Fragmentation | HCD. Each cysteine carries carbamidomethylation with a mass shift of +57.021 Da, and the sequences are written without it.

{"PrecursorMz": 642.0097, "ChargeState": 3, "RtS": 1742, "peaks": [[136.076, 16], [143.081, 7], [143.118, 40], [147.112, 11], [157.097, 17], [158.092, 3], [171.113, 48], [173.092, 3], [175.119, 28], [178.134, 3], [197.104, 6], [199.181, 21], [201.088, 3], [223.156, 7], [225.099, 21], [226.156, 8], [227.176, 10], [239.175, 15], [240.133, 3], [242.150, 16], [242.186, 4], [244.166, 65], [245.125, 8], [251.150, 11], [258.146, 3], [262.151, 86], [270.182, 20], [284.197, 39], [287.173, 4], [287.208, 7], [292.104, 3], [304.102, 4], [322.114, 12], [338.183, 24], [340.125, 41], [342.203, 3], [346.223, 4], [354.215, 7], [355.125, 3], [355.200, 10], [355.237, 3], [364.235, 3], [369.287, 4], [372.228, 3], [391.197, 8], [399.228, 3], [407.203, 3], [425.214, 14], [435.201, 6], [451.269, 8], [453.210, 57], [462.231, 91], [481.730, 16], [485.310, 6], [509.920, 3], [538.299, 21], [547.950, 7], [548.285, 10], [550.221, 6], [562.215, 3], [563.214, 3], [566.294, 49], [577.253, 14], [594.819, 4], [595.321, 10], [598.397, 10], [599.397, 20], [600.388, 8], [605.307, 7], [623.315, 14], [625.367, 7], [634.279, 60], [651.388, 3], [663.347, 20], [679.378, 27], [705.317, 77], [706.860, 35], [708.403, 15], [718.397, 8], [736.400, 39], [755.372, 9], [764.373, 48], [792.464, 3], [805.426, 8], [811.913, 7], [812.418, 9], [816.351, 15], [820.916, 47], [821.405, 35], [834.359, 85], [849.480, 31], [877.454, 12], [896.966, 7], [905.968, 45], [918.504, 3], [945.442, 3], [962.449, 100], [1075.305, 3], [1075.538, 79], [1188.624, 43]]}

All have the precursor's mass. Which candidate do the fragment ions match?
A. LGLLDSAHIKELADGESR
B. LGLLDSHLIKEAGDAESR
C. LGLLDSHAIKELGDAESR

B

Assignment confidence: confident, 99%
Peaks accounted for:
175.119 → y1 +R
262.151 → y2 +S
391.197 → y3 +E
462.231 → y4 +A
577.253 → y5 +D
634.279 → y6 +G
705.317 → y7 +A
834.359 → y8 +E
962.449 → y9 +K
481.730 → y9²⁺
1075.538 → y10 +I
1188.624 → y11 +L
594.819 → y11²⁺
663.347 → y12²⁺ +H
706.860 → y13²⁺ +S
764.373 → y14²⁺ +D
820.916 → y15²⁺ +L
877.454 → y16²⁺ +L
905.968 → y17²⁺ +G
171.113 → b2 +LG
284.197 → b3 +L
736.400 → b7
849.480 → b8 +L
158.092 → y1-NH3
245.125 → y2-NH3
816.351 → y8-H2O
755.372 → y14-H2O²⁺
811.913 → y15-H2O²⁺
896.966 → y17-H2O²⁺
143.118 → a2
708.403 → a7
173.092 → internal EA-CO
197.104 → internal SH-CO
199.181 → internal LL-CO
201.088 → internal EA
223.156 → internal HL-CO
225.099 → internal SH
227.176 → internal LL
240.133 → internal KE-H2O
242.186 → internal IK
251.150 → internal HL
258.146 → internal KE
322.114 → internal DSH-H2O
338.183 → internal SHL
340.125 → internal DSH
342.203 → internal LLD
364.235 → internal HLI
451.269 → internal SHLI
453.210 → internal LDSH
812.418 → y15-H2O²⁺ 13C